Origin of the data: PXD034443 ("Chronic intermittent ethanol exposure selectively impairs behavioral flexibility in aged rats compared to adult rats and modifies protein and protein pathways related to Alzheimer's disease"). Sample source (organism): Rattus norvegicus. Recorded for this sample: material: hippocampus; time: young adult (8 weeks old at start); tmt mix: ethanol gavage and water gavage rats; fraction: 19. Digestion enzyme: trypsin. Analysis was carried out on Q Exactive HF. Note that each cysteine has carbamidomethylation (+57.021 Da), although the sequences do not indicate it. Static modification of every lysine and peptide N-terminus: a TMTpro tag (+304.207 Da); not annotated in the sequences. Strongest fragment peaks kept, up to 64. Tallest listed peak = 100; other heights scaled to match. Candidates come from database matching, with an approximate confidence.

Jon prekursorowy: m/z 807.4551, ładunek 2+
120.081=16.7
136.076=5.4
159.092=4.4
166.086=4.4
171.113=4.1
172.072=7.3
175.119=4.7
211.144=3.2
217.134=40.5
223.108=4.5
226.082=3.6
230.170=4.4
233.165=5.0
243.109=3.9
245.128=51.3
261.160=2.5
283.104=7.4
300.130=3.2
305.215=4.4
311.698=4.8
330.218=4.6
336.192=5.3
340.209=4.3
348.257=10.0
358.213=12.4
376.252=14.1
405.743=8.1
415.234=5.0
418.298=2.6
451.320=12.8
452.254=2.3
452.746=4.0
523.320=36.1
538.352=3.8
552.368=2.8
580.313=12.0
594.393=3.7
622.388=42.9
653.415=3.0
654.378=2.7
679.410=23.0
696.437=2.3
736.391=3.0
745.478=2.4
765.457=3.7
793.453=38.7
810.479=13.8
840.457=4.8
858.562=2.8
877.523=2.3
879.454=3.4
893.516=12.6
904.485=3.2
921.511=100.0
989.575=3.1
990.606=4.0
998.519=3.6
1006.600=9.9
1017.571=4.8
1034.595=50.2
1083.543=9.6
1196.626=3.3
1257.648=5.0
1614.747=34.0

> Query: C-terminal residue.
Phenylalanine, F.

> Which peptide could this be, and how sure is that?
AFVGNQLPFIGF (0.99)

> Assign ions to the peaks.
- y1, 166.086
- y2, 223.108
- y3, 336.192
- y5, 580.313
- b1, 376.252
- b2, 523.320
- b3, 622.388
- b4, 679.410
- b5, 793.453
- b6, 921.511
- b7, 1034.595
- b6-NH3, 904.485
- b7-NH3, 1017.571
- a1, 348.257
- a3, 594.393
- a5, 765.457
- a6, 893.516
- a7, 1006.600
- int. IG, 171.113
- int. GN, 172.072
- int. LP, 211.144
- int. PF-CO, 217.134
- int. FI-CO, 233.165
- int. NQ, 243.109
- int. PF, 245.128
- int. FI, 261.160
- int. GNQ, 300.130
- int. LPF, 358.213
- int. PFIG, 415.234
- imm(F), 120.081
- cleaved tag, 305.215

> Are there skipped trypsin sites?
No, none.